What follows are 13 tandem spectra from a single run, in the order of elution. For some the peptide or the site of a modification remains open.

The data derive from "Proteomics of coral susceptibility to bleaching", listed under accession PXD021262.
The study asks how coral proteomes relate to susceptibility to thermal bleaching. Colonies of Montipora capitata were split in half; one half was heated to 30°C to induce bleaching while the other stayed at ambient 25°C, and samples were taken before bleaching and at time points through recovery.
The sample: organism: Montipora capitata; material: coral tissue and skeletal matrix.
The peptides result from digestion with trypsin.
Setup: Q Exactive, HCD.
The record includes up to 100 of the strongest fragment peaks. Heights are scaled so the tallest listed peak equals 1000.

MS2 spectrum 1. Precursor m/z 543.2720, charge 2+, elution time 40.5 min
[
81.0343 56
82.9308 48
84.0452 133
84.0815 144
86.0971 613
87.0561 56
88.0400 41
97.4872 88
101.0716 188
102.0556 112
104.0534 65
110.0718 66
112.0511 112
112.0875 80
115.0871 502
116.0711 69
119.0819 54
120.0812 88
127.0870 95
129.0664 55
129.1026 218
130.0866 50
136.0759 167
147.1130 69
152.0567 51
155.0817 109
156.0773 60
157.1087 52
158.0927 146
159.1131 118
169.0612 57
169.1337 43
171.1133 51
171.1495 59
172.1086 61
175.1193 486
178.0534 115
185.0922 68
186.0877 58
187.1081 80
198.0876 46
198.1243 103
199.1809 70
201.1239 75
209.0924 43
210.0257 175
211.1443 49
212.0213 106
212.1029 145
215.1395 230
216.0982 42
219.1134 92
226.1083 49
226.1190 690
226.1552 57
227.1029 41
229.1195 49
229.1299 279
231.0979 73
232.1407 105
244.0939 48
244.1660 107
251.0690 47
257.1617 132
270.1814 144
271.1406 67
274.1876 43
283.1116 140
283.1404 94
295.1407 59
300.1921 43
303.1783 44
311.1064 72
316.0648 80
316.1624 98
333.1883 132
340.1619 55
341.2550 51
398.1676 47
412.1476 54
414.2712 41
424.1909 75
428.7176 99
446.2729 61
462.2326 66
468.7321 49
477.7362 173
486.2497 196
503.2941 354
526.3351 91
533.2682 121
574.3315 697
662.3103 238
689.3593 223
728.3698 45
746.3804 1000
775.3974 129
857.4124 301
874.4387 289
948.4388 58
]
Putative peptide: GGPQGDAGLTGR (firm)
Ion assignments: immonium Q-17 84.05 | immonium L/I 86.10 | a2 87.06 | immonium D 88.04 | immonium Q 101.07 | immonium R-17 112.09 | int. GP-28 127.09 | int. AG 129.07 | int. GP 155.08 | y1-18 157.11 | y1-17 158.09 | int. GL 171.11 | y1 175.12 | int. QG 186.09 | int. PQ-28 198.12 | b3 212.10 | int. LT 215.14 | int. PQ 226.12 | y2 232.14 | int. GDA 244.09 | int. GPQ 283.14 | y3-17 316.16 | y3 333.19 | b4 340.16 | int. PQGD 398.17 | y9-18(2+) 428.72 | y4 446.27 | y10-17(2+) 477.74 | y10(2+) 486.25 | y5 503.29 | y6 574.33 | y7 689.36 | y8-18 728.37 | y8 746.38 | y9-17 857.41 | y9 874.44

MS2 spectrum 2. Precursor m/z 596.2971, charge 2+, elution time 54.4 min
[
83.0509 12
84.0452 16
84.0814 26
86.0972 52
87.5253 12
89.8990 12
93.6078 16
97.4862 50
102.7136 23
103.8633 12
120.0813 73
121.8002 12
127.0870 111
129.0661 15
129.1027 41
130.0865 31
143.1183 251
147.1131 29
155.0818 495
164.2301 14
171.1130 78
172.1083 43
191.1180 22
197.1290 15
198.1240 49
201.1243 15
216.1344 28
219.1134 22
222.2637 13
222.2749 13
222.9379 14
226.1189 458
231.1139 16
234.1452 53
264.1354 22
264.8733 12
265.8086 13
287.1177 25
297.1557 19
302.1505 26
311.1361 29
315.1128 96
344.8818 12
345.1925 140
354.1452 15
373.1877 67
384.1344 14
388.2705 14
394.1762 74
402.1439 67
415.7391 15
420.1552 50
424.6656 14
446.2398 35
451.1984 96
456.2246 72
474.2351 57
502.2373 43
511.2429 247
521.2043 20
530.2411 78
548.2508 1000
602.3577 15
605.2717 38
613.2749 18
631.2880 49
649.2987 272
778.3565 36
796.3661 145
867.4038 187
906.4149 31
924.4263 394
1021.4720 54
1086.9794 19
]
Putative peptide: AVPGAFTPGC[Carbamidomethyl]SK (firm)
Ion assignments: immonium K-17 84.08 | immonium F 120.08 | int. PG-28 127.09 | int. GA 129.07 | y1-18 129.10 | y1-17 130.09 | a2 143.12 | y1 147.11 | int. PG 155.08 | b2 171.11 | int. AF-28 191.12 | int. VP 197.13 | y2-18 216.13 | int. AF 219.11 | int. PGA 226.12 | y2 234.15 | int. PGC[Carbamidomethyl] 315.11 | int. PGAF 373.19 | y3 394.18 | int. PGC[Carbamidomethyl]S 402.14 | y4 451.20 | int. PGAFT 474.24 | y10-18(2+) 502.24 | y10(2+) 511.24 | y5-18 530.24 | y5 548.25 | y6-18 631.29 | y6 649.30 | y7-18 778.36 | y7 796.37 | y8 867.40 | y9-18 906.41 | y9 924.43 | y10 1021.47

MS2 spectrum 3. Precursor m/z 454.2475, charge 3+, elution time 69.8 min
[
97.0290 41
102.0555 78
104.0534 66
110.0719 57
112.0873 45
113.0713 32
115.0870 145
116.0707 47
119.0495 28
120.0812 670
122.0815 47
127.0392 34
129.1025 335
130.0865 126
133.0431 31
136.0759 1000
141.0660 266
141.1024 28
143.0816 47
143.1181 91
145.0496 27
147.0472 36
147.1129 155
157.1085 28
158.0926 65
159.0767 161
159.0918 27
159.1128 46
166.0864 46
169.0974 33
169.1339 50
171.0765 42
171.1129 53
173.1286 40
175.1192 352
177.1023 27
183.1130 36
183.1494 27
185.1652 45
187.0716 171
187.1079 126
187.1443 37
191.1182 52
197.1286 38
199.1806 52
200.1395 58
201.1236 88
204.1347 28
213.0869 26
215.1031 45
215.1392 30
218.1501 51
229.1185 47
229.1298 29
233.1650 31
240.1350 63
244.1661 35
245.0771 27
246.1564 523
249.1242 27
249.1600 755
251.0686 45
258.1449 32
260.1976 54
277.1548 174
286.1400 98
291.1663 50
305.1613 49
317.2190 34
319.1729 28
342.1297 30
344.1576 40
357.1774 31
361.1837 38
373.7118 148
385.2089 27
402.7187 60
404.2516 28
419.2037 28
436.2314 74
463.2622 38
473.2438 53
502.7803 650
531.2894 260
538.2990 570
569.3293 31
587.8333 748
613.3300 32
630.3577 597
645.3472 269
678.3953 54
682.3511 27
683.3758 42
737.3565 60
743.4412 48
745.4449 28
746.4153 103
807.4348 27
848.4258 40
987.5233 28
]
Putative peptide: ADVVPK[Methyl]TAENFR (fair) or ADVVPKTAE[Methyl]NFR (speculative)
Same sequence; the site is what is uncertain.
Ion assignments, taking the likeliest candidate: immonium E 102.06 | immonium R-17 112.09 | immonium F 120.08 | y1-18 157.11 | y1-17 158.09 | a2 159.08 | y1 175.12 | b2 187.07 | a3 258.14 | b3 286.14 | y2-17 305.16 | b4 385.21 | y3-17 419.20 | y3 436.23 | y9(2+) 538.30 | y10(2+) 587.83 | y11(2+) 645.35 | y6 737.36

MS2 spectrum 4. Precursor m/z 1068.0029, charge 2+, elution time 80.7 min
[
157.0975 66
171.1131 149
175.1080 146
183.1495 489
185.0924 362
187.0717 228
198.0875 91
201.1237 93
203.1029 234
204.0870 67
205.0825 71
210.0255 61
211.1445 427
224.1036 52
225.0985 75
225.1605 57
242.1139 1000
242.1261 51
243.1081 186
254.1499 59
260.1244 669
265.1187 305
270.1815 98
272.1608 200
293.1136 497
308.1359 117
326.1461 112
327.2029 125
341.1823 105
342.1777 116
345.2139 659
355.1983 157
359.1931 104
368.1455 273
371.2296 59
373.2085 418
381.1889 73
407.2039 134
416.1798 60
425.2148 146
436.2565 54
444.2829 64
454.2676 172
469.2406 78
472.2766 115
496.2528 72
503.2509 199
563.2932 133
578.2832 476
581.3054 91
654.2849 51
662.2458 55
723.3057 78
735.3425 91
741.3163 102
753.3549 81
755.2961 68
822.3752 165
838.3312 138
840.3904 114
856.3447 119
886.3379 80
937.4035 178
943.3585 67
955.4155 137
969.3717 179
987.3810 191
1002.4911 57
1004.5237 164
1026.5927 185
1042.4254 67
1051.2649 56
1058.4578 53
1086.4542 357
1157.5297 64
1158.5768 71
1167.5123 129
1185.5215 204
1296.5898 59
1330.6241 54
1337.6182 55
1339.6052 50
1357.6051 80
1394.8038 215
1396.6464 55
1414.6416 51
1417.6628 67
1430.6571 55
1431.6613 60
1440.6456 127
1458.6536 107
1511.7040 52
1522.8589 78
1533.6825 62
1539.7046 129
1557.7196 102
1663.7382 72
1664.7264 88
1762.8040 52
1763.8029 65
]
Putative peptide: TTGIVMDSGDGVSHTVPIYEG (firm)
Ion assignments: a2 175.11 | b2-18 185.09 | y2-18 187.07 | b2 203.10 | y2 205.08 | b3-18 242.11 | int. TGI-18 254.15 | b3 260.12 | int. GIV 270.18 | int. TGI 272.16 | int. SHT-18 308.14 | int. SHT 326.15 | a4 345.21 | b4-18 355.20 | y3 368.15 | int. TGIV 371.23 | b4 373.21 | int. GVSH 381.19 | int. VSHT 425.21 | a5 444.28 | b5-18 454.27 | b5 472.28 | int. PIYE 503.25 | y5 578.28 | y9 1002.49 | y11 1158.58 | y13 1330.62 | b14-18 1339.61 | b14 1357.61 | y14 1417.66 | a15 1430.66 | a15 13C 1431.66 | b15-18 1440.65 | b15 1458.65 | b16-18 1539.70 | b16 1557.72 | y16 1663.74 | y17 1762.80 | y17 13C 1763.80

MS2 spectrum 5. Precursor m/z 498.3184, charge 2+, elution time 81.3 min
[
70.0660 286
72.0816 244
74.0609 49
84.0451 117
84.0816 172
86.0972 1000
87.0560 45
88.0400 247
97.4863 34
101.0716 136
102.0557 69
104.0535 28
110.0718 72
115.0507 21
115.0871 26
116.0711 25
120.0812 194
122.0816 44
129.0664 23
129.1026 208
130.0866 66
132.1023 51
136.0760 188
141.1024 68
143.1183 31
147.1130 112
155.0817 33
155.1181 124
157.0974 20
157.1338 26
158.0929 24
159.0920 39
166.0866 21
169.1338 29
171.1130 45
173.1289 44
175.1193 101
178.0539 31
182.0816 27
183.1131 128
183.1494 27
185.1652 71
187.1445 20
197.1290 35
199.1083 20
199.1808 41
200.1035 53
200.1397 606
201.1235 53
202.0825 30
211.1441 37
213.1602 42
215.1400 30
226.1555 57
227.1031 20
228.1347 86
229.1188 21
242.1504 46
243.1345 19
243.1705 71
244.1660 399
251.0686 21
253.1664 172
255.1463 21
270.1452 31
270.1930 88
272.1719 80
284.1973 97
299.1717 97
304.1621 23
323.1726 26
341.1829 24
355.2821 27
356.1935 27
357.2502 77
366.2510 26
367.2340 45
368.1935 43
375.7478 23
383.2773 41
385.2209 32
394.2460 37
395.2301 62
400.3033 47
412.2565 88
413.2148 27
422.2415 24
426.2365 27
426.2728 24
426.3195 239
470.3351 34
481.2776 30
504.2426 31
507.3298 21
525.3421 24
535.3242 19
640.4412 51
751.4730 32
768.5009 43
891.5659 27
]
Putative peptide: NIQAVLLPK (good)
Ion assignments: immonium P 70.07 | immonium V 72.08 | immonium Q-17 84.05 | immonium K-17 84.08 | immonium L/I 86.10 | a1 87.06 | immonium Q 101.07 | y1-18 129.10 | y1-17 130.09 | y1 147.11 | a2 200.14 | y2-18 226.16 | b2 228.13 | y2 244.17 | int. AVL 284.20 | int. QAV 299.17 | b3 356.19 | y3 357.25 | int. IQAV 412.26 | y4 470.34 | y6 640.44 | y7-17 751.47 | y7 768.50

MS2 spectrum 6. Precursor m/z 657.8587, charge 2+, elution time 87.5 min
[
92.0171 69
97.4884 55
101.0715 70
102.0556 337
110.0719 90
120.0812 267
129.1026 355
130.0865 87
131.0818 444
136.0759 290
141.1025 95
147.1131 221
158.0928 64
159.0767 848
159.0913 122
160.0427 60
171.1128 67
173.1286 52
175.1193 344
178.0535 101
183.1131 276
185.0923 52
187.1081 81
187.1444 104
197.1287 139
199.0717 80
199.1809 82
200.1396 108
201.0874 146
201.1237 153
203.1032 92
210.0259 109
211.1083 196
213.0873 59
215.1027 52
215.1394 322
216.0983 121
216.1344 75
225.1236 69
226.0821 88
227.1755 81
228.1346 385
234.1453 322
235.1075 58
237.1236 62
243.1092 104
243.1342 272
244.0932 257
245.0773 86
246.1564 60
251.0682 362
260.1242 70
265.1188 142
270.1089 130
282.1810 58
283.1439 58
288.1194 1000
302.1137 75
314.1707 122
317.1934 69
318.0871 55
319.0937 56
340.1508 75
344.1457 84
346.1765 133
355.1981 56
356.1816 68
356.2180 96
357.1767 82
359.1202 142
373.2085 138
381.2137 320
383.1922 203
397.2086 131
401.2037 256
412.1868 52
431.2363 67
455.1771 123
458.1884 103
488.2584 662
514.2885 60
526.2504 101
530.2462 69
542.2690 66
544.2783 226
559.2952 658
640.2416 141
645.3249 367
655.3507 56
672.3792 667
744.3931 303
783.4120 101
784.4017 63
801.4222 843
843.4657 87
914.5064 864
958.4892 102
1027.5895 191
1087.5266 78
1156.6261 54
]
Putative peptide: SAEILELAGNAAR (firm)
Ion assignments: immonium E 102.06 | a2 131.08 | y1-17 158.09 | b2 159.08 | y1 175.12 | int. IL-28 199.18 | int. AE 201.09 | int. EI-28 215.14 | int. EI-18 225.12 | int. IL 227.18 | int. AGN 243.11 | int. EI 243.13 | y2 246.16 | a3 260.12 | b3-18 270.11 | b3 288.12 | int. AEI 314.17 | y3 317.19 | int. EIL 356.22 | a4 373.21 | b4-18 383.19 | b4 401.20 | y4 431.24 | y5 488.26 | b5 514.29 | y6-17 542.27 | y6 559.30 | y7-17 655.35 | y7 672.38 | y8-18 783.41 | y8-17 784.40 | y8 801.42 | y9 914.51 | y10 1027.59 | y11 1156.63

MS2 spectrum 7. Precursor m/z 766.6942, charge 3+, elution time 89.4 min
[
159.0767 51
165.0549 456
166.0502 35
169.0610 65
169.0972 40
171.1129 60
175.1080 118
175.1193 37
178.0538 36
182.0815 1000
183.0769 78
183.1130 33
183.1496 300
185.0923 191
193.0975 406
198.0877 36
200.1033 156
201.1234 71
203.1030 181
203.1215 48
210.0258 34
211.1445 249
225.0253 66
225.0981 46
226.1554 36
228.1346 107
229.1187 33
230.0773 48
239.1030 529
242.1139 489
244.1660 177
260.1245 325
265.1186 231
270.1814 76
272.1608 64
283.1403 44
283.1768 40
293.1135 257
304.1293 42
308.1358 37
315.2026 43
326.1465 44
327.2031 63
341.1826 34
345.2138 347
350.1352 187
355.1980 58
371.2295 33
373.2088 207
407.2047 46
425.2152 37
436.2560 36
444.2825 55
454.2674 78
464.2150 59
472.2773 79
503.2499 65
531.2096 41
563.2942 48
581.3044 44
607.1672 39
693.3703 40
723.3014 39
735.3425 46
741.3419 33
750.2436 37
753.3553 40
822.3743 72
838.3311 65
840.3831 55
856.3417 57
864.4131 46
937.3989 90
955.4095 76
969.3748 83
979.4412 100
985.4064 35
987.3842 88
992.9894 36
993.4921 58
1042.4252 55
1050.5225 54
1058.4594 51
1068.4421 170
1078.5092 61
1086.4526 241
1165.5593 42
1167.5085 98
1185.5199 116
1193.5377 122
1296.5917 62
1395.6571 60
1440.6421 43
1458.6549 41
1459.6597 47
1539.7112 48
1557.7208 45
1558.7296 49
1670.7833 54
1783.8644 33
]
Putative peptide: TTGIVMDSGDGVSHTVPIYEGY (firm)
Ion assignments: a2 175.11 | y1 182.08 | b2-18 185.09 | b2 203.10 | int. GDG 230.08 | y2 239.10 | b3-18 242.11 | b3 260.12 | int. GIV 270.18 | int. TGI 272.16 | int. SHT-18 308.14 | int. SHT 326.15 | a4 345.21 | y3-18 350.14 | b4-18 355.20 | int. TGIV 371.23 | b4 373.21 | int. VSHT 425.22 | a5 444.28 | b5-18 454.27 | b5 472.28 | int. PIYE 503.25 | y4 531.21 | y6 741.34 | y10 1165.56 | b15-18 1440.64 | b15 1458.65 | b15 13C 1459.66 | b16-18 1539.71 | b16 1557.72 | b16 13C 1558.73

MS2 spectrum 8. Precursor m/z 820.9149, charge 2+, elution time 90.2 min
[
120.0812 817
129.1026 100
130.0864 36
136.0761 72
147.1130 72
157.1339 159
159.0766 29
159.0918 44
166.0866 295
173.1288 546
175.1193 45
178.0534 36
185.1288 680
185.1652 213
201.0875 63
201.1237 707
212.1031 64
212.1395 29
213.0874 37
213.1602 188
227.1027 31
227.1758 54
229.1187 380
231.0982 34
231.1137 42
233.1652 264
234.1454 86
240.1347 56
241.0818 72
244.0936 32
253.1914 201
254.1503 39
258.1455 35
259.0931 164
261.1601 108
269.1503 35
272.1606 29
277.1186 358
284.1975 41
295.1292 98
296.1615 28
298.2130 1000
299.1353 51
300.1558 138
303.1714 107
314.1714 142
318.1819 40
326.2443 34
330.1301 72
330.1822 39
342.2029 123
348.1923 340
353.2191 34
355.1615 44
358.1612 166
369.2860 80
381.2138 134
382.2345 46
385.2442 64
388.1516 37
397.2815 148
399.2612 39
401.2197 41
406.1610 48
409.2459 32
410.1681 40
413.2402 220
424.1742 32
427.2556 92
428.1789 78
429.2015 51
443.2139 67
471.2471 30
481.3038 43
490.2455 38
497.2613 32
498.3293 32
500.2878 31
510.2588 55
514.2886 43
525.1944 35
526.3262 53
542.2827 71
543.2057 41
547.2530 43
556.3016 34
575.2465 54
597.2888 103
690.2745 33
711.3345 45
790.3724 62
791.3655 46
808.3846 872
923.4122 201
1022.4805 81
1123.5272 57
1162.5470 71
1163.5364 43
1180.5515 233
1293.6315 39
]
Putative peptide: no peptide assigned

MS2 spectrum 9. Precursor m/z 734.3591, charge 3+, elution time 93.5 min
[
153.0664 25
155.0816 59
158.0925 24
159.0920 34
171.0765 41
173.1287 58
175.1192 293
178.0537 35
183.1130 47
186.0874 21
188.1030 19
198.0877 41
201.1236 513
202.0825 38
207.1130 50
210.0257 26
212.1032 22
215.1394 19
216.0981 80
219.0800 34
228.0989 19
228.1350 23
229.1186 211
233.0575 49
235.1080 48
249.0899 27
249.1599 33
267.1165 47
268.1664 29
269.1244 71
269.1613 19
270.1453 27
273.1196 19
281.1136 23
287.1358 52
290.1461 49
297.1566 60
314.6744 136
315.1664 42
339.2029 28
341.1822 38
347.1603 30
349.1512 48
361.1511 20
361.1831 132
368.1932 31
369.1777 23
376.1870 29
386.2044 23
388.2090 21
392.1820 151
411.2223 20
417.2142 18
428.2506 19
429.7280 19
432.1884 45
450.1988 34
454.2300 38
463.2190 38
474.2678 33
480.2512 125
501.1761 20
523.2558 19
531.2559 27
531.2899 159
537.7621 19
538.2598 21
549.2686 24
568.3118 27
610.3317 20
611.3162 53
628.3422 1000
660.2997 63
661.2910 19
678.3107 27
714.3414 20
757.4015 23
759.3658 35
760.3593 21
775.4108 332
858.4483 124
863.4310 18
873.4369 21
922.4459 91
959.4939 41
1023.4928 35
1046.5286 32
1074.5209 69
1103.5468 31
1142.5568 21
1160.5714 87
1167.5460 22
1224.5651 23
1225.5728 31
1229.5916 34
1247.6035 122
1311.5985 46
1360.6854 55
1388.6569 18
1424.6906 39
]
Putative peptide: DLYANTVLSGGSTM[Oxidation]FPGIADR (fair) or DLYANTVLSGGTSM[Oxidation]FPGIADR (speculative)
More than one peptide fits the precursor and some of the fragments.
Ion assignments, taking the likeliest candidate: int. PG 155.08 | y1-17 158.09 | y1 175.12 | int. AN 186.09 | int. NT-28 188.10 | int. NT-18 198.09 | a2 201.12 | int. SGG 202.08 | int. YA-28 207.11 | int. NT 216.10 | b2 229.12 | int. YA 235.11 | int. TM[Oxidation] 249.09 | int. PGI 268.17 | int. ANT-18 269.12 | y2-17 273.12 | int. ANT 287.14 | y2 290.15 | int. NTV-18 297.16 | y6(2+) 314.67 | int. NTV 315.17 | int. PGIA 339.20 | int. YAN 349.15 | y3 361.18 | int. ANTV 386.20 | y7(2+) 388.21 | b3 392.18 | int. NTVL 428.25 | int. YANT 450.20 | int. PGIAD 454.23 | b4 463.22 | y4 474.27 | y5 531.29 | y6-18 610.33 | y6-17 611.32 | y6 628.34 | b6-18 660.30 | b6 678.31 | y7-18 757.40 | b7-18 759.37 | b7-17 760.36 | y7 775.41 | y8-64 858.45 | b8-17 873.44 | y8 922.45 | y9-64 959.49 | y9 1023.49 | y10-64 1046.53 | b11-17 1074.52 | y11-64 1103.55 | y12-64 1160.57 | y11 1167.55 | y12 1224.57 | y12 13C 1225.57 | y13-64 1247.60 | y13 1311.60 | y14-64 1360.69 | y14 1424.69

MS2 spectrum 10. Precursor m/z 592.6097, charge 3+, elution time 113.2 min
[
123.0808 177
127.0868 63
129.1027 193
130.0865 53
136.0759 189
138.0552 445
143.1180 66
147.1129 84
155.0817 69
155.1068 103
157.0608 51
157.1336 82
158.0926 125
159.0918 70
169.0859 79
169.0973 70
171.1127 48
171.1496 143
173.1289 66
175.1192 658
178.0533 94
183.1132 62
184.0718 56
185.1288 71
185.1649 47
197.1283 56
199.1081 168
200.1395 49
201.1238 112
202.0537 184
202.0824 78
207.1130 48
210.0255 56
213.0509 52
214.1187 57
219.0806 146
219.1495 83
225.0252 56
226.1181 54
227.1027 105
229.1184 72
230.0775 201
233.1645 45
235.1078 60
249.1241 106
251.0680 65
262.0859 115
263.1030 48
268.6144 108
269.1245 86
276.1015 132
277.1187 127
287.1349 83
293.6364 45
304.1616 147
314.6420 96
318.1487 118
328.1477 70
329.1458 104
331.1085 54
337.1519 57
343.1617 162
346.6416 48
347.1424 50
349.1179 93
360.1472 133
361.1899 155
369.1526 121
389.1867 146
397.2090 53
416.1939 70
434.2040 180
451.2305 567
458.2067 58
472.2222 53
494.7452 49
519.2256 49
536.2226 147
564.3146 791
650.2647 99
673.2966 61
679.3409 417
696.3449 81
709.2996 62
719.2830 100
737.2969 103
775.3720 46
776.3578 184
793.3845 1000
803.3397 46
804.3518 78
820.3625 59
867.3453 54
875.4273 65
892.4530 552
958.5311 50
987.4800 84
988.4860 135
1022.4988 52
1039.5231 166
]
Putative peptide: GMSIM[Oxidation]NSFVNDLFER (firm)
Ion assignments: y1-17 158.09 | int. SI-28 173.13 | y1 175.12 | int. SI-18 183.11 | int. NS-18 184.07 | int. SI 201.12 | int. NS 202.08 | int. SF-28 207.11 | int. VN 214.12 | int. MS 219.08 | y3(2+) 226.12 | int. DL 229.12 | int. ND 230.08 | int. SF 235.11 | int. FE-28 249.12 | int. M[Oxidation]N 262.09 | b3 276.10 | int. FE 277.12 | y2-17 287.13 | y2 304.16 | int. VND 329.15 | int. M[Oxidation]NS-18 331.11 | int. NDL 343.16 | int. M[Oxidation]NS 349.12 | a4 361.19 | b4 389.19 | y3-17 434.20 | y3 451.23 | b5-64 472.22 | b5 536.22 | y4 564.31 | b6 650.26 | b7-64 673.30 | y5 679.34 | a7 709.30 | b7-18 719.28 | b7 737.30 | y6-18 775.37 | y6-17 776.36 | y6 793.38 | b8-64 820.36 | b8-17 867.35 | y7-17 875.43 | y7 892.45 | y8-17 1022.50 | y8 1039.52

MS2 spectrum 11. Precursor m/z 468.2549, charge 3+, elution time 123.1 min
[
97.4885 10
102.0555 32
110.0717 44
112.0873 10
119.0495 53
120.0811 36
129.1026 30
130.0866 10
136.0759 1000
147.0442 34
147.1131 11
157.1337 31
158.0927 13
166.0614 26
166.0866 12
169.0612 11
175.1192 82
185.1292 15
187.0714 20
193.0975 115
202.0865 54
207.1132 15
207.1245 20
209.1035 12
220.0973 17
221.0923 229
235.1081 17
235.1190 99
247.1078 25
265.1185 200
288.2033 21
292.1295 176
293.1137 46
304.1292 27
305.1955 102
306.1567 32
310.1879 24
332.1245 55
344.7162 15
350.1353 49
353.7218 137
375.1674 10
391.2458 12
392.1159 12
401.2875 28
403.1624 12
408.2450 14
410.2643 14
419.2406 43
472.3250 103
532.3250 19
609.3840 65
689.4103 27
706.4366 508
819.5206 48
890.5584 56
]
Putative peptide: YEGYALPHAILR (tentative) or YEGYALPHAIIR (tentative)
The sequence fits with Ile and with Leu.
Ion assignments, taking the likeliest candidate: immonium E 102.06 | immonium H 110.07 | immonium R-17 112.09 | immonium Y 136.08 | int. AL-28 157.13 | y1-17 158.09 | int. EG-18 169.06 | y1 175.12 | int. AL 185.13 | int. EG 187.07 | int. GY-28 193.10 | int. YA-28 207.11 | int. PH-28 207.12 | int. HA 209.10 | int. GY 221.09 | int. YA 235.11 | int. PH 235.12 | a2 265.12 | y2 288.20 | int. GYA 292.13 | b2 293.11 | y5(2+) 305.20 | int. PHA 306.16 | b3-18 332.12 | b3 350.14 | y6(2+) 353.72 | y3 401.29 | y7(2+) 410.26 | int. ALPH 419.24 | y4 472.33 | int. PHAIL 532.33 | y5 609.38 | y6-17 689.41 | y6 706.44 | y7 819.52 | y8 890.56

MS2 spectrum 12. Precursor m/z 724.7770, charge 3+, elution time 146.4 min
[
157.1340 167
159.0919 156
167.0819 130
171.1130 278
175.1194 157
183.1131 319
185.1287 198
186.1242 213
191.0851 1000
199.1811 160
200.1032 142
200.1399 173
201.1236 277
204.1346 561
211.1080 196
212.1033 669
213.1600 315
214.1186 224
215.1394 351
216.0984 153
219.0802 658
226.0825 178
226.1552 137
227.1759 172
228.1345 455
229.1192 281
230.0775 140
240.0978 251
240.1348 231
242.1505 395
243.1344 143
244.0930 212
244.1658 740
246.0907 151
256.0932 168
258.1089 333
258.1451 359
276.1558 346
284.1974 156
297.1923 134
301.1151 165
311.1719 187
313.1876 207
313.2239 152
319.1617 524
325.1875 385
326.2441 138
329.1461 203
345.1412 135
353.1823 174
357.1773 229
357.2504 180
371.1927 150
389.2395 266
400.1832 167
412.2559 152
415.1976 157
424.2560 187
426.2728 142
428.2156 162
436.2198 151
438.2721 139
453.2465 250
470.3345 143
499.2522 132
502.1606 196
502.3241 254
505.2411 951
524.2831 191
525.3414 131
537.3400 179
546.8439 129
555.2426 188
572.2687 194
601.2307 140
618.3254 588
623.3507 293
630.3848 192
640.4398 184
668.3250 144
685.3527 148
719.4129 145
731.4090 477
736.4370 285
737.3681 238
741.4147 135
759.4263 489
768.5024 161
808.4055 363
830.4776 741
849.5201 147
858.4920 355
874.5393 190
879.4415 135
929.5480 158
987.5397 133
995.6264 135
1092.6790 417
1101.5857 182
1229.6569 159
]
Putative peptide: LAGVTIAQGGVLPNIQAVLLPK (good)
Ion assignments: a2 157.13 | b2 185.13 | y2-18 226.16 | b3 242.15 | y2 244.17 | y3 357.25 | b5-18 424.26 | y4 470.33 | b6-18 537.34 | y10(2+) 546.84 | y6 640.44 | b8-18 736.44 | y7 768.50 | y9 995.63 | y10 1092.68

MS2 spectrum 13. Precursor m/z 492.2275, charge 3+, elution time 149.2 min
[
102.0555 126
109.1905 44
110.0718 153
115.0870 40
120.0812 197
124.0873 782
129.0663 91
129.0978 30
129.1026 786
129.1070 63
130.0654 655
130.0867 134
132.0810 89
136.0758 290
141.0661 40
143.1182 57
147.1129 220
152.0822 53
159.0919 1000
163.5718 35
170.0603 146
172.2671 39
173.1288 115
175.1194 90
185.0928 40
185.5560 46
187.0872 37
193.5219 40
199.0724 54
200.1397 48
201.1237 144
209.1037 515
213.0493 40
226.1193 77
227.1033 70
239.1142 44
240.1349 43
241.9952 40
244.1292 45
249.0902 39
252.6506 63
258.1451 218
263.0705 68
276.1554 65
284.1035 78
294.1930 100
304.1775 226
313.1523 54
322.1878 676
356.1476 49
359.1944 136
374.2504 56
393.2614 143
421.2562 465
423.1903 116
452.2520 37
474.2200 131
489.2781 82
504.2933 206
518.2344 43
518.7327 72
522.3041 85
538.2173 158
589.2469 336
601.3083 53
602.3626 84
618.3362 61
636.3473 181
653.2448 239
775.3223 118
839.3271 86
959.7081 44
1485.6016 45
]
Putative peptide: HGIITNWDDM[Oxidation]EK (firm)
Ion assignments: immonium E 102.06 | immonium H 110.07 | y1-18 129.10 | y1-17 130.09 | y1 147.11 | immonium W 159.09 | b5-18(2+) 252.65 | y2-18 258.15 | y2 276.16 | y3-64 359.19 | a4 393.26 | b4 421.26 | y3 423.19 | y4-64 474.22 | b5-18 504.29 | b9-17(2+) 518.23 | b5 522.30 | y4 538.22 | y5-64 589.25 | b6-18 618.34 | b6 636.35 | y5 653.24 | y6-64 775.32 | y6 839.33